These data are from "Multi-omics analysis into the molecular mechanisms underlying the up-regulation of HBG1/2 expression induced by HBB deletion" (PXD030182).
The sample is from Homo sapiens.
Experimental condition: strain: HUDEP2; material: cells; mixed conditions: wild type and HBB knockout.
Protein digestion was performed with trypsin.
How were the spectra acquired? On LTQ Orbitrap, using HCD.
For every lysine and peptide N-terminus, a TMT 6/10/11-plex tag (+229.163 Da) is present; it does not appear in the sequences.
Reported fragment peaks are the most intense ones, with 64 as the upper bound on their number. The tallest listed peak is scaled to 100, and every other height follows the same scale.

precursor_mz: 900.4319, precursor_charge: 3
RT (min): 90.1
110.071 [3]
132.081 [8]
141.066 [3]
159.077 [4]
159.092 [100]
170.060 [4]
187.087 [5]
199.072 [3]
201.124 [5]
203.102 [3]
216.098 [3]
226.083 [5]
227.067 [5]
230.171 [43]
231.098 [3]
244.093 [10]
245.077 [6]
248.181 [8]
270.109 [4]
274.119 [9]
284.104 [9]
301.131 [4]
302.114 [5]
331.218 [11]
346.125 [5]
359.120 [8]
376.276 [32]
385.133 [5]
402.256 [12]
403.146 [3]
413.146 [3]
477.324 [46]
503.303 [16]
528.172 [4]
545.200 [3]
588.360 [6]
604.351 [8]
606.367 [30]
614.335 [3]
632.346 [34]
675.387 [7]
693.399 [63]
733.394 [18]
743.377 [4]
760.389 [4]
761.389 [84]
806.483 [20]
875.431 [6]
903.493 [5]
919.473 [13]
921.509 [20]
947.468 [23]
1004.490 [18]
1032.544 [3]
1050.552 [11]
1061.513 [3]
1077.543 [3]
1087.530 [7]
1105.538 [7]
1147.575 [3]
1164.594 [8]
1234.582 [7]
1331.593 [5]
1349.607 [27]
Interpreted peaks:
376.28	y1
477.32	y2
606.37	y3
693.40	y4
806.48	y5
921.51	y6
1050.55	y7
1164.59	y8
331.22	b1
402.26	b2
503.30	b3
632.35	b4
761.39	b5
947.47	b6
1004.49	b7
1105.54	b8
1234.58	b9
1349.61	b10
588.36	y3-H2O
675.39	y4-H2O
903.49	y6-H2O
1032.54	y7-H2O
1147.58	y8-NH3
614.34	b4-H2O
743.38	b5-H2O
1087.53	b8-H2O
1331.59	b10-H2O
604.35	a4
733.39	a5
919.47	a6
1077.54	a8
141.07	int GT-H2O
159.08	int GT
201.12	int LS
203.10	int TE-CO
216.10	int NE-CO
226.08	int NE-H2O
227.07	int ED-H2O
231.10	int TE
244.09	int NE
245.08	int ED
274.12	int DW-CO
301.13	int WN
302.11	int DW
346.13	int TED
359.12	int NED
403.15	int GTED
545.20	int EDWN
159.09	Imm-W
230.17	whole tag
First choice: TATEEWGTEDWNEDLSETK, 99%
Mods: only the fixed ones
Theoretical neutral mass: 2698.2652 Da
Precursor mass error: +3.2 ppm
Explained intensity: 92%
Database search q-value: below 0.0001